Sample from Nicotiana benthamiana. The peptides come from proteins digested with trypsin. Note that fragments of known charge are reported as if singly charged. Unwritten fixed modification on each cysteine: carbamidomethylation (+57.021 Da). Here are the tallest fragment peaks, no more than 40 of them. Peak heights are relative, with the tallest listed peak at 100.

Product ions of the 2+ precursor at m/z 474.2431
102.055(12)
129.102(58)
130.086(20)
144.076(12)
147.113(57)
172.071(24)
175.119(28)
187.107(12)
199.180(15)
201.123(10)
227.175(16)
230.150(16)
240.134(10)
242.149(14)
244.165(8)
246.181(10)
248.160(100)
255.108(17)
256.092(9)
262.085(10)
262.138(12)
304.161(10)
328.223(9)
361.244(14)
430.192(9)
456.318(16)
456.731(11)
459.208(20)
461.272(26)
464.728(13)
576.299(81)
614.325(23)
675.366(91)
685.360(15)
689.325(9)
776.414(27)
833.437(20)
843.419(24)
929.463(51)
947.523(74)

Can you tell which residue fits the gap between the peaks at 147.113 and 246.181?
The gap equals 99.068 and corresponds to valine (V), which has a residue mass of 99.068.

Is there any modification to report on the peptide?
No, nothing to report.

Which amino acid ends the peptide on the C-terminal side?
Lysine (K).

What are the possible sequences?
NGTVDSQVK [very high, 99%]

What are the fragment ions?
{"y1-18": 129.10, "y1-17": 130.09, "a2": 144.08, "y1": 147.11, "b2": 172.07, "y2": 246.18, "b3-18": 255.11, "b3-17": 256.09, "internal VDSQ": 430.19, "y4": 461.27, "y5": 576.30, "y6": 675.37, "y7": 776.41, "y8": 833.44}

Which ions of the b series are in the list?
b2.